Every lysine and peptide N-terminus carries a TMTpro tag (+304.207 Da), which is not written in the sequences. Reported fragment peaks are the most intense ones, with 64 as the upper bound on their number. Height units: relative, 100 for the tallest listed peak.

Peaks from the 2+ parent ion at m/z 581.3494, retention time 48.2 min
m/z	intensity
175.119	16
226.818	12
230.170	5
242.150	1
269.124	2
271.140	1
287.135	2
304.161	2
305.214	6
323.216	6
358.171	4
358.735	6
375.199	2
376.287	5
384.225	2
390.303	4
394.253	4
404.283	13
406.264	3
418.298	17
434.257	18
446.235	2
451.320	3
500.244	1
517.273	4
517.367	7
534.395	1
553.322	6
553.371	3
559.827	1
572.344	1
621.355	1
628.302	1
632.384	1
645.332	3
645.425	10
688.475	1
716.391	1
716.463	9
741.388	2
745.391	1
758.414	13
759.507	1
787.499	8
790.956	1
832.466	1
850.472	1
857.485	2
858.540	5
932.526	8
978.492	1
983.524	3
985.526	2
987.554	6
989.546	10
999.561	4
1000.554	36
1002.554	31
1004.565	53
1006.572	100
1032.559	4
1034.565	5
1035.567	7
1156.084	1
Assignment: VLQAAAER
Reliability: 0.99
Alternatives: none
Formula: C44[13C]7H89N13[15N]2O15
Calculated mass: 1160.6838 Da
Share of listed intensity explained: 25%
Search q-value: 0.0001
Marked peaks: y1 (175.119), internal-QAA (271.140), y2-NH3 (287.135), y2 (304.161), whole tag (305.214), y3-NH3 (358.171), y3 (375.199), a1 (376.287), internal-LQAA (384.225), b1 (404.283), y4 (446.235), y5-NH3 (500.244), y5 (517.273), b2 (517.367), prec-H2O(2+) (572.344), y6-NH3 (628.302), y6 (645.332), b3 (645.425), b4 (716.463), y7-NH3 (741.388), y7 (758.414), a5 (759.507), b5 (787.499), b6 (858.540)

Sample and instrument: Proteins were digested with trypsin. The measurements were made on Orbitrap Fusion Lumos.